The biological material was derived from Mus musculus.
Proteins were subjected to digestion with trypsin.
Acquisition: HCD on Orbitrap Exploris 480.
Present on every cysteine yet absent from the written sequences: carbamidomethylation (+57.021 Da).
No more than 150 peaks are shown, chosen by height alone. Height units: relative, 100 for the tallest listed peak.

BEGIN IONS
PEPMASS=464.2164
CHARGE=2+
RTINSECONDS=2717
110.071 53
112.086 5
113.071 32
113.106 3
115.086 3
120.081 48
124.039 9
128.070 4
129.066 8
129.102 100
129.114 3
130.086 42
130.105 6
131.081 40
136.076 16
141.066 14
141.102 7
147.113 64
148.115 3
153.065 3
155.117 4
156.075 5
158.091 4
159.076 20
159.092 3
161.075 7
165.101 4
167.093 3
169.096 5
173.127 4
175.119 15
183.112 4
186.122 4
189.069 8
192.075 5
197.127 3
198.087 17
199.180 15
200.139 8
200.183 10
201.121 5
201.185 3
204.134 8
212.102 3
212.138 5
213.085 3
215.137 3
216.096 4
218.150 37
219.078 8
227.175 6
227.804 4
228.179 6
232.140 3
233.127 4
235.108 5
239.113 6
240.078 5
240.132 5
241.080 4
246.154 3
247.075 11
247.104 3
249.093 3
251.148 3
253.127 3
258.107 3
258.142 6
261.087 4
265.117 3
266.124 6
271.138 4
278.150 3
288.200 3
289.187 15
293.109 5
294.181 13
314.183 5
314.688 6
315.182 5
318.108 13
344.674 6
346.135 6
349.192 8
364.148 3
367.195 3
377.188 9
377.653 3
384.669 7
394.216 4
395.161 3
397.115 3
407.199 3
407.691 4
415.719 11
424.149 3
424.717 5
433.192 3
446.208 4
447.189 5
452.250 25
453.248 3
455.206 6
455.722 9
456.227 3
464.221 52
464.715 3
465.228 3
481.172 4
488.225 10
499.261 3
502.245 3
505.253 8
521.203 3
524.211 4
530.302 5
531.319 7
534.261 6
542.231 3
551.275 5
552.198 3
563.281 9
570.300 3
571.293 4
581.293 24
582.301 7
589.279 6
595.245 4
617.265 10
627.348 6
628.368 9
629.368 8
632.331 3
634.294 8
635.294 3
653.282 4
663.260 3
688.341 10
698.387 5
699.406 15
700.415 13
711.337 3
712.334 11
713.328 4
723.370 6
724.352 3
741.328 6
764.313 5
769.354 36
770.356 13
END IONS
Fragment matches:
147.113 → y1
218.150 → y2
289.187 → y3
452.250 → y4
581.293 → y5
712.334 → y6
769.354 → y7
159.076 → b2
216.096 → b3
129.102 → y1-18
130.086 → y1-17
200.139 → y2-18
201.121 → y2-17
563.281 → y5-18
141.066 → b2-18
198.087 → b3-18
131.081 → a2
455.206 → parent-18^2
364.148 → internal EYA
481.172 → internal GMEY
136.076 → immonium Y
130.105 → y1-18 M+1
148.115 → y1 M+1
582.301 → y5 M+1
770.356 → y7 M+1
ID: GTGMEYAAK
Confidence: 99%
Other candidates: none close
Modified residues: none; Theoretical neutral mass: 926.4168 Da; Precursor mass error: +1.6 ppm; Matched intensity: 39%; Cleavages seen: 7 of 8; Order taken from the database: G1-T2